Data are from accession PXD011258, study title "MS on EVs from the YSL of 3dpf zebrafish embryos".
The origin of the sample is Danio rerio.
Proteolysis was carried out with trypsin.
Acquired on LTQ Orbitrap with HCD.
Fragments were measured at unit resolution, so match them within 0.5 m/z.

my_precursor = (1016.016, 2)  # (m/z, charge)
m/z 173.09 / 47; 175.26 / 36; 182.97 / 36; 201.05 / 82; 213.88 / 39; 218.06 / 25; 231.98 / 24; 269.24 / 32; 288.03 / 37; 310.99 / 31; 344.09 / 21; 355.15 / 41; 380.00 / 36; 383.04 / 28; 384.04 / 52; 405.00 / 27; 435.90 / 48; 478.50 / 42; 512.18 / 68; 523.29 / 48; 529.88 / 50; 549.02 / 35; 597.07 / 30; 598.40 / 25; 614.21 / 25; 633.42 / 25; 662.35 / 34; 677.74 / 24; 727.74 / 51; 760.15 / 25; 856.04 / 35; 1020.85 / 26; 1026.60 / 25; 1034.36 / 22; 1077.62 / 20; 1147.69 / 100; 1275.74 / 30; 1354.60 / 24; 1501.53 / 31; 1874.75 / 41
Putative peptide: SLEAEILQLQEDLASSER
Estimated confidence: very high
PTMs: none | Chemical formula: C85H143N23O34 | Monoisotopic mass: 2030.0168 Da | Matched intensity: 42% | Bond coverage: 9 of 17 | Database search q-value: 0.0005 | From protein: Myosin-10 isoform X1 (myh10, A0A8M3BA62) | Observed mass: 2030.017 Da | Order not shown by the fragments: S1-L2, E3-E5, Q10-D12, S15-E17
Marked peaks:
175.26 → y1
478.50 → y4
549.02 → y5
662.35 → y6
1034.36 → y9
1147.69 → y10
1275.74 → y11
1501.53 → y13
201.05 → b2
760.15 → y7-17
182.97 → b2-18
383.04 → b4-18
512.18 → b5-18
173.09 → a2